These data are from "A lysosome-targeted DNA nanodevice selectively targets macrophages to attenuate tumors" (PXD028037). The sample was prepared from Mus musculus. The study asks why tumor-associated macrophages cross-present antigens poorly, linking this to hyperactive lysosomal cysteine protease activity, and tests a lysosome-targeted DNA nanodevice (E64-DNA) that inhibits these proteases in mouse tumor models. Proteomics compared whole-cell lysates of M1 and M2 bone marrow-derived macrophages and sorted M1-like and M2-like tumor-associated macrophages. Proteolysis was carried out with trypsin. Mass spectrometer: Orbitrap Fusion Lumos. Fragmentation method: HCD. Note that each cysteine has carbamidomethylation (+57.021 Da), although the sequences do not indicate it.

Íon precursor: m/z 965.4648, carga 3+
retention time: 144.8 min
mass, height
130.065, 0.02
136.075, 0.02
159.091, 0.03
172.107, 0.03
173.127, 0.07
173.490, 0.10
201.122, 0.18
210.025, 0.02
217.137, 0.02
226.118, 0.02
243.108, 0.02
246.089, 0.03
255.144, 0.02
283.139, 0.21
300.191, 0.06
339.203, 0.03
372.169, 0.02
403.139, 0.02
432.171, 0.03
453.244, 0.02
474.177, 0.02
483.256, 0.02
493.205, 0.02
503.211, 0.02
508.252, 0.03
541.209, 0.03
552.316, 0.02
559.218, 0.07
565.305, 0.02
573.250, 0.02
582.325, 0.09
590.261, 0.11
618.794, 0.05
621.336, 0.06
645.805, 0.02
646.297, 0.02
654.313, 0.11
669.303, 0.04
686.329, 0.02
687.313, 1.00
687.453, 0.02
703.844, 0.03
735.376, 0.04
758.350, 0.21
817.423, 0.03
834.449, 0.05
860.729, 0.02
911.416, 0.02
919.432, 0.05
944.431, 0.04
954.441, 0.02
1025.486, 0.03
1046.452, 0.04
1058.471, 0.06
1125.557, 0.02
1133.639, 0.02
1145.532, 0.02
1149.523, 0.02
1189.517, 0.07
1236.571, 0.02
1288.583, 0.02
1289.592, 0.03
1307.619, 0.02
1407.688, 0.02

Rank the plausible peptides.
SLVPGQPQLNVCNQAVMNWAPPGCEK
Probability: 99%

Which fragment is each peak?
159.091 imm(W), 173.127 a2, 201.122 b2, 226.118 internal-QP, 243.108 internal-NQ, 246.089 internal-MN, 283.139 internal-PGQ, 300.191 b3, 339.203 internal-PQL, 372.169 internal-NWA, 403.139 internal-CNQ, 432.171 internal-MNW, 453.244 internal-PQLN, 474.177 internal-CNQA, 493.205 y4, 503.211 internal-MNWA, 508.252 internal-PGQPQ, 541.209 internal-PPGCE, 552.316 internal-PQLNV, 565.305 b6-NH3, 582.325 b6, 590.261 y5, 621.336 internal-PGQPQL, 669.303 y6-H2O, 687.313 y6, 758.350 y7, 944.431 y8, 1058.471 y9, 1133.639 b11, 1189.517 y10, 1288.583 y11, 1289.592 y23-NH3^2, 1407.688 b13

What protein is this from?
N-acetylgalactosamine-6-sulfatase (Galns, Q571E4), residues 476 to 501.

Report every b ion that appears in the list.
b2, b3, b6, b11 and b13.